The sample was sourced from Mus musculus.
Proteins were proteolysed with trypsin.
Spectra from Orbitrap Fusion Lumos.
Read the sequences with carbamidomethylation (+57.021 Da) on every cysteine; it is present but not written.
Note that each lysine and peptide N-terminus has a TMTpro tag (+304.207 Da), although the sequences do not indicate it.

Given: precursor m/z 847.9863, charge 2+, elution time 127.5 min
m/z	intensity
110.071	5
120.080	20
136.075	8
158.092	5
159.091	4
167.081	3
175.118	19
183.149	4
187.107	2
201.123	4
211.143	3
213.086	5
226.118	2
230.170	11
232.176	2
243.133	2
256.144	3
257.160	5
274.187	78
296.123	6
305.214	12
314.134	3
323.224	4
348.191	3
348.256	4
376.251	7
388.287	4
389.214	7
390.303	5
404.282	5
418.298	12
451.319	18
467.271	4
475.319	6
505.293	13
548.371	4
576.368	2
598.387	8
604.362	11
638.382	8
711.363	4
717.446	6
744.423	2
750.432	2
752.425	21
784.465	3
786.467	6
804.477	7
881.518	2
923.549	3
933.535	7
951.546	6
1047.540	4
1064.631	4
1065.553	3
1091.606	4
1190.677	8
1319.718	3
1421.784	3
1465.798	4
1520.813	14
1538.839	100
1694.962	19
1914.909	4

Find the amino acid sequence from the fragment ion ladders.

The 2+ precursor ion, m/z 847.9863, has neutral mass 1693.958 Da.

y ladder (C-terminus first), start = water + proton (19.018):
y1 175.118: +156.100 = R
y2 274.187: +99.069 = V
y3 389.214: +115.027 = D
y? 744.423: +355.209 = residues left unassigned
y? 1091.606: +347.183 = residues left unassigned
y? 1190.677: +99.071 = V
y? 1319.718: +129.041 = E
Subtracting the last y ion from MH+: 375.25 = A with the terminal +304.21

With a proton (1.007) as the starting point, the b ladder from the N-terminus reads:
b1 376.251: +375.244 = A with the terminal +304.21
b2 505.293: +129.042 = E
b3 604.362: +99.069 = V
b4 717.446: +113.084 = L/I
b5 804.477: +87.031 = S
b6 951.546: +147.069 = F
b7 1064.631: +113.085 = L/I
b? 1421.784: +357.153 = residues left unassigned
Beyond the last b ion, up to the whole peptide (MH+, less water): 255.17 = possibly R + V (order not shown)

Joining the ladders at b 1064.631 and y 389.214: 242.13 = possibly E + L/I (order not shown)

So far the sequence reads AEVLSFL<gap 242.13>DVR, with masses in place of the unread parts. I and L are not distinguished.

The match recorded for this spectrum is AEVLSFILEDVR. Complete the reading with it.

242.13 = LE (calculated 242.127)
The peptide's calculated mass is 1693.958 Da.

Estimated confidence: very high, 99%
Matched peaks: {"120.080": "imm F", "158.092": "y1-NH3", "175.118": "y1", "257.160": "y2-NH3", "274.187": "y2", "305.214": "cleaved tag", "348.191": "int. LSF", "348.256": "a1", "376.251": "b1", "389.214": "y3", "505.293": "b2", "576.368": "a3", "604.362": "b3", "717.446": "b4", "744.423": "y6", "786.467": "b5-H2O", "804.477": "b5", "923.549": "a6", "933.535": "b6-H2O", "951.546": "b6", "1064.631": "b7", "1091.606": "y9", "1190.677": "y10", "1319.718": "y11", "1421.784": "b10", "1694.962": "parent"}